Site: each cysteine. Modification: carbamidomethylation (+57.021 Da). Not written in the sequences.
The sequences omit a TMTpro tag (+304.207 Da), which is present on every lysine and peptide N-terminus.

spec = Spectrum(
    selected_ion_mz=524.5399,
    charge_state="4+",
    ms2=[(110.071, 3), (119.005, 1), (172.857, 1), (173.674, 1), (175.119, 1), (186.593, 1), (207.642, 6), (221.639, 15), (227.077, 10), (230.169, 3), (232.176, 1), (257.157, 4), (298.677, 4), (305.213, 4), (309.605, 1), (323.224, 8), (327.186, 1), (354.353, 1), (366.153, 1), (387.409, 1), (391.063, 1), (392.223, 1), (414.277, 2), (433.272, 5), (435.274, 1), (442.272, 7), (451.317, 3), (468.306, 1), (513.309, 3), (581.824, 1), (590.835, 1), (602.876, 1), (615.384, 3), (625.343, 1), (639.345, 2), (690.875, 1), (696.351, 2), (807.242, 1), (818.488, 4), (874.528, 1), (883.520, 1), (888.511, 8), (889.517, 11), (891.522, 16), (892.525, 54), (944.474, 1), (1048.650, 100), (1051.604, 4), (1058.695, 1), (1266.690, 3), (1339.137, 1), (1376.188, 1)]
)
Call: HAM[Oxidation]ARCAADNLIK
Reliability: 0.90
Chemical formula: C76[13C]14H153N23[15N]4O25S2
Calculated mass: 2094.1323 Da
Explained intensity: 13%
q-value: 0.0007
Observed mass: 2094.130 Da
Matched peaks:
110.071	immonium H
221.639	b1++
257.157	b2++
305.213	whole tag
414.277	a1
442.272	b1
451.317	y1
513.309	b2

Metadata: Protein cleavage by trypsin. Note that the instrument was Orbitrap Exploris 480. Fragments with a clear isotope pattern were recalculated as singly charged ions.